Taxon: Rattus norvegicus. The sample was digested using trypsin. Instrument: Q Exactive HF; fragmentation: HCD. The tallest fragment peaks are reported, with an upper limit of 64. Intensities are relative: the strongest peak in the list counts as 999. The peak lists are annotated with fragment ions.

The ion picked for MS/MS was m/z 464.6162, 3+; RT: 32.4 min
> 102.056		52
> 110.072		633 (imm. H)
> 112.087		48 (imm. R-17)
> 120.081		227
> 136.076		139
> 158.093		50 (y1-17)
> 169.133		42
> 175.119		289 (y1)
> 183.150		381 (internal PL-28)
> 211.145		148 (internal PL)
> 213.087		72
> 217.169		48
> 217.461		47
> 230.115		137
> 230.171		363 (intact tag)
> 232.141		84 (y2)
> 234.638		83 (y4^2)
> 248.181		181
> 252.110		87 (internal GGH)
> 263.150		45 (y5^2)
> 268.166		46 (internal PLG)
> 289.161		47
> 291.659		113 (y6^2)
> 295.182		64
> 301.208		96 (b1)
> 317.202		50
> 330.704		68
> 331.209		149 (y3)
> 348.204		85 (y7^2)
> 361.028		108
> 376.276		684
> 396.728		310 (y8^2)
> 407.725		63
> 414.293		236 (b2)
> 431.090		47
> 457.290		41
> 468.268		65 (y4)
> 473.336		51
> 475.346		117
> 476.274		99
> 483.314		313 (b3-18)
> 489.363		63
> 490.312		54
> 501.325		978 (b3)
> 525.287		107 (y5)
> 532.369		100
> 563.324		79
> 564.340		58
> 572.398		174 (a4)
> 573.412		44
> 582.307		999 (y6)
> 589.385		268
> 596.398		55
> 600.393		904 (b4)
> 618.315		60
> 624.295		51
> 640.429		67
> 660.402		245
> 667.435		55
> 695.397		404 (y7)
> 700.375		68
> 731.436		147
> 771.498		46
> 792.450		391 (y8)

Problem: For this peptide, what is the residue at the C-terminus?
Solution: Arginine, R.

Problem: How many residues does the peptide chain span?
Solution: It contains 12 residues.

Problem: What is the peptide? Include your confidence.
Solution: (tmt)-AISVPLGGHVGR
Conf.: 99%
Not ruled out: none in contention

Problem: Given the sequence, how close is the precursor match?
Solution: m/z (calc) = 464.6155; error = +1.4 ppm.

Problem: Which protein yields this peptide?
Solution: Epithelial discoidin domain-containing receptor 1 (Ddr1, Q63474), residues 334 to 345.

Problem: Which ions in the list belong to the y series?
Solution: y1, y2, y3, y4, y5, y6, y7 and y8.